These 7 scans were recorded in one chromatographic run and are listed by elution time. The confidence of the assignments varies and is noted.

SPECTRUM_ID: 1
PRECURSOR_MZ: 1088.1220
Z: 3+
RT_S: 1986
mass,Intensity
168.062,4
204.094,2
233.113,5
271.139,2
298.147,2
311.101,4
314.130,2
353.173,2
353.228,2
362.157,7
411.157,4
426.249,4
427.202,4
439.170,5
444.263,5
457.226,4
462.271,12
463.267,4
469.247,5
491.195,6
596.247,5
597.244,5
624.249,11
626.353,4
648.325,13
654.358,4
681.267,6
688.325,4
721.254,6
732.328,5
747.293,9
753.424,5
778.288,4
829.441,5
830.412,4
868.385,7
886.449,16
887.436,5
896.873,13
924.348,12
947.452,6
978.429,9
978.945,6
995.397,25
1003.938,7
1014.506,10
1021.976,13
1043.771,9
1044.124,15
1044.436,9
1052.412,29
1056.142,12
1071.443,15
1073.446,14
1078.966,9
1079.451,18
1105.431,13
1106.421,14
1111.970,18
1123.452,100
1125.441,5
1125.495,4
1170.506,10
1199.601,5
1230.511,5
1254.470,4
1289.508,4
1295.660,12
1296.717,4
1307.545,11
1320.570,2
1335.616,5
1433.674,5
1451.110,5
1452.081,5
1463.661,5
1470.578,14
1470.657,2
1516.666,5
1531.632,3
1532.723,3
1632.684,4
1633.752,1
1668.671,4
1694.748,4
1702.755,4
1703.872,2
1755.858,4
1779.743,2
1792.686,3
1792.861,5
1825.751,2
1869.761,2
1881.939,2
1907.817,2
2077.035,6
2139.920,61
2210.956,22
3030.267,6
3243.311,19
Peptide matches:
  M[Oxidation]YQGGAGGGEGAAPSYGGTDS[Phospho]PPSGAGPKIEEVD [55%]
  M[Oxidation]YQGGAGGGEGAAPSY[Phospho]GGTDSPPSGAGPKIEEVD [25%]
  M[Oxidation]YQGGAGGGEGAAPSYGGT[Phospho]DSPPSGAGPKIEEVD [15%]
The doubt is over which residue is modified.
Marked peaks (top candidate): 233.113: y(2)+; 311.101: b(2)+; 362.157: y(3)+; 439.170: b(3)+; 491.195: y(4)+; 596.247: a(6)+; 624.249: b(6)+; 648.325: y(13)++; 681.267: b(7)+; 721.254: b(8)-NH3+; 778.288: b(9)-NH3+; 829.441: y(7)+; 868.385: y(17)++; 886.449: y(8)+; 896.873: y(18)++; 924.348: b(10)+; 978.429: y(19)++; 1014.506: y(10)+; 1052.412: b(12)+; 1105.431: b(13)-H2O+; 1106.421: b(13)-NH3+; 1123.452: b(13)+; 1289.508: b(15)-H2O+; 1295.660: y(13)+; 1307.545: b(15)+; 1451.110: b(31)++; 1470.578: b(16)+; 1668.671: b(19)-NH3+; 1869.761: b(21)-H3PO4+; 2139.920: y(21)+; 2210.956: y(22)+; 3030.267: b(32)+

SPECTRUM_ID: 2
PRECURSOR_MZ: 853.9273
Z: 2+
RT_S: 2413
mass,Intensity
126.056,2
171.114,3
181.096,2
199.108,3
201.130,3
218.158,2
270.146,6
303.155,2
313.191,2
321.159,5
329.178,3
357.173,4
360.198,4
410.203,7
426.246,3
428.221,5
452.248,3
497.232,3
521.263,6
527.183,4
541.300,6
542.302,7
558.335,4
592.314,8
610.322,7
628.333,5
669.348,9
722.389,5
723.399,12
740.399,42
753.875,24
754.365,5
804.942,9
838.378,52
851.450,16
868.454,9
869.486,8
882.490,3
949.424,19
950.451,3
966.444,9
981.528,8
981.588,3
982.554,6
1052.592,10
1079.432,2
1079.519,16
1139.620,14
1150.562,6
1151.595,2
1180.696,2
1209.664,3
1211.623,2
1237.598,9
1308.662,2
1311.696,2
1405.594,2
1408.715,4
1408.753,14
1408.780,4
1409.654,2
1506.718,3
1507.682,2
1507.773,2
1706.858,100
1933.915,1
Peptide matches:
  SLPTASALQPTLS[Phospho]QGR [95%]
  SLPTASALQPT[Phospho]LSQGR [5%]
The doubt is over which residue is modified.
Mods: phosphorylation on S13 | Cleavages seen: 8 of 15
Marked peaks (top candidate): 171.114: int(PT-CO); 181.096: int(PT-H2O); 199.108: int(PT); 270.146: int(PTA); 360.198: y(3)+; 452.248: b(5)-H2O+; 541.300: int(PTASAL); 542.302: y(5)-H3PO4+; 610.322: b(7)-H2O+; 628.333: b(7)+; 723.399: b(8)-H2O+; 740.399: y(7)-H3PO4+; 753.875: y(14)++; 804.942: parent-H3PO4++; 838.378: y(7)+; 851.450: b(9)-H2O+; 868.454: y(8)-H3PO4+; 869.486: b(9)+; 949.424: y(8)-NH3+; 966.444: y(8)+; 981.528: y(9)-H3PO4+; 1052.592: y(10)-H3PO4+; 1079.519: y(9)+; 1139.620: y(11)-H3PO4+; 1150.562: y(10)+; 1237.598: y(11)+; 1311.696: y(13)-H3PO4+; 1408.753: y(14)-H3PO4+; 1409.654: y(13)+; 1506.718: y(14)+; 1706.858: parent+

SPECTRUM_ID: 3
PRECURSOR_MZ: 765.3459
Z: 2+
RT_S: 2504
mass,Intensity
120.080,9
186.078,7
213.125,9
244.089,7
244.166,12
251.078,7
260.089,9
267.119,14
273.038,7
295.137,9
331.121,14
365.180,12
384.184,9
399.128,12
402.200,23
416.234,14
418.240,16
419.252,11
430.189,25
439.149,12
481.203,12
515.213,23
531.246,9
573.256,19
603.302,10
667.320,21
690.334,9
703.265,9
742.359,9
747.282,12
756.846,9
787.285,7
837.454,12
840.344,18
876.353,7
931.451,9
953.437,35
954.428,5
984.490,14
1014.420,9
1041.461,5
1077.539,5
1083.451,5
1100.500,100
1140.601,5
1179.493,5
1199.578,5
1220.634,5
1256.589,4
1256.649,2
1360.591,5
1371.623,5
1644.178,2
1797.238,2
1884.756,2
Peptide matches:
  ASDGVFLNEVSS[Phospho]PK [80%]
  ASDGVFLNEVS[Phospho]SPK [20%]
The doubt is over which residue is modified.
Marked peaks (top candidate): 120.080: imm F; 244.166: y(2)+; 260.089: int(SDG); 331.121: b(4)+; 402.200: a(5)+; 430.189: b(5)+; 690.334: b(7)+; 742.359: y(7)-H3PO4+; 756.846: parent-NH3++; 840.344: y(7)+; 953.437: y(8)+; 1100.500: y(9)+; 1199.578: y(10)+; 1256.589: y(11)+; 1371.623: y(12)+

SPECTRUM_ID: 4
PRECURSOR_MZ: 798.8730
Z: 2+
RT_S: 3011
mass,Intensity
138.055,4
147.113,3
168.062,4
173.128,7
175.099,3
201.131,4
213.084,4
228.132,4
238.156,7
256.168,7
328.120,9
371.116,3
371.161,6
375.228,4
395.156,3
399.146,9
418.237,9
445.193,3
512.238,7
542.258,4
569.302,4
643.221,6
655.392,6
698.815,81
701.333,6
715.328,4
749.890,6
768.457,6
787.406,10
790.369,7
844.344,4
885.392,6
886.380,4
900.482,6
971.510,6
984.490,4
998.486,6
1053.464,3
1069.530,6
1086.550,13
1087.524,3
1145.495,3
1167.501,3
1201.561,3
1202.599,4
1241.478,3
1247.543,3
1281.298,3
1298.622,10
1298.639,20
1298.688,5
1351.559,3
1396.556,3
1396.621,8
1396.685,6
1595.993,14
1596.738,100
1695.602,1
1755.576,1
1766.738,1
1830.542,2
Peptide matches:
  TVPDDAIS[Phospho]ITEEVK [65%]
  TVPDDAISIT[Phospho]EEVK [35%]
The doubt is over which residue is modified.
Marked peaks (top candidate): 147.113: y(1)+; 173.128: a(2)+; 375.228: y(3)+; 512.238: int(PDDAI); 698.815: y(12)++; 749.890: parent-H3PO4++; 787.406: y(7)-H3PO4+; 790.369: parent-NH3++; 885.392: y(7)+; 998.486: y(8)+; 1069.530: y(9)+; 1086.550: y(10)-H3PO4+; 1167.501: y(10)-NH3+; 1298.639: y(12)-H3PO4+; 1351.559: b(12)+; 1396.621: y(12)+; 1596.738: parent+

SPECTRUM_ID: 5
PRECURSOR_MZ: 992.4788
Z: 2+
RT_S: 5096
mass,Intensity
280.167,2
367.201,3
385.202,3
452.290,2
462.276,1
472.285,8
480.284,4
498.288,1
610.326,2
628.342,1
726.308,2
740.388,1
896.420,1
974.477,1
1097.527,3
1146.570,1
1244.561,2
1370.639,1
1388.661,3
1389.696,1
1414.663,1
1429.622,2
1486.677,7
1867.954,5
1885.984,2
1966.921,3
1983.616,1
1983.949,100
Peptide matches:
  SPLSIGGQFSNGLSS[Phospho]PSLR [75%]
  SPLSIGGQFSNGLS[Phospho]SPSLR [10%]
The doubt is over which residue is modified.
Marked peaks (top candidate): 280.167: b(3)-H2O+; 367.201: b(4)-H2O+; 385.202: b(4)+; 472.285: y(4)+; 480.284: b(5)-H2O+; 498.288: b(5)+; 628.342: y(6)-H3PO4+; 726.308: y(6)+; 740.388: b(8)+; 896.420: y(8)+; 974.477: b(10)+; 1146.570: y(11)-H3PO4+; 1244.561: y(11)+; 1388.661: y(14)-H3PO4+; 1414.663: b(15)-H3PO4+; 1429.622: y(13)+; 1486.677: y(14)+; 1983.949: parent+

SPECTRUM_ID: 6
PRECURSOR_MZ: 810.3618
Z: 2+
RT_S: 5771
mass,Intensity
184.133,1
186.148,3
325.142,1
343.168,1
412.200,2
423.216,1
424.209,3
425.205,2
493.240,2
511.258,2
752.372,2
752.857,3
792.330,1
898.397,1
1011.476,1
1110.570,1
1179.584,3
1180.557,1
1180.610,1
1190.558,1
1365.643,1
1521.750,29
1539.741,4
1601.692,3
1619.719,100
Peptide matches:
  RADS[Phospho]VLQGGYSSSGR [90%]
Mods: phosphorylation on S4 | Cleavages seen: 5 of 14
Marked peaks: 343.168: b(3)+; 412.200: b(4)-H3PO4+; 493.240: y(5)+; 511.258: b(5)-H3PO4+; 898.397: y(9)+; 1011.476: y(10)+; 1110.570: y(11)+; 1179.584: y(12)-H3PO4+; 1365.643: y(14)-H3PO4+; 1619.719: parent+

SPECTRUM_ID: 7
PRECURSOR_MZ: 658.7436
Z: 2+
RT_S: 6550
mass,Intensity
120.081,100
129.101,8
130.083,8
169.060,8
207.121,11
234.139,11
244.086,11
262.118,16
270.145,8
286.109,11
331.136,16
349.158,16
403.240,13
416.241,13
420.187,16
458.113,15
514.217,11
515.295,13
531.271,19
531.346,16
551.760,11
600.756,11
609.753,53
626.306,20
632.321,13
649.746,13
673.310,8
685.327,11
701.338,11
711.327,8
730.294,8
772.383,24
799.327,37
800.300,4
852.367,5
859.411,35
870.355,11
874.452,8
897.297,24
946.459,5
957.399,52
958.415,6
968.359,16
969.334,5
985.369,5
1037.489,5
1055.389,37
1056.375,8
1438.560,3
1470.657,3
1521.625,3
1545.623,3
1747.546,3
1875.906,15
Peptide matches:
  GGFSAS[Phospho]TDS[Phospho]LSK [85%]
  GGFSAS[Phospho]TDSLS[Phospho]K [10%]
The doubt is over which residue is modified.
Mods: phosphorylation on S6 and phosphorylation on S9 | Cleavages seen: 3 of 11
Marked peaks (top candidate): 120.081: imm F; 129.101: y(1)-H2O+; 262.118: b(3)+; 331.136: b(4)-H2O+; 420.187: b(5)+; 531.271: y(5)-H3PO4+; 609.753: parent-H3PO4++; 632.321: y(6)-H3PO4+; 649.746: parent-H2O++; 730.294: y(6)+; 799.327: y(7)-H3PO4+; 870.355: y(8)-H3PO4+; 897.297: y(7)+; 957.399: y(9)-H3PO4+; 985.369: b(10)-H3PO4+

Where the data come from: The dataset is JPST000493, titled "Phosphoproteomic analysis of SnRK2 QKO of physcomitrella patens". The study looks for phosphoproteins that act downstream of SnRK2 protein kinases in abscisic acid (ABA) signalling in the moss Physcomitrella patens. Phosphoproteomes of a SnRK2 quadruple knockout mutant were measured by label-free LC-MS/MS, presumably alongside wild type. Experimental condition: organism: Physcomitrella patens. Protease: trypsin. Measured on TripleTOF 5600.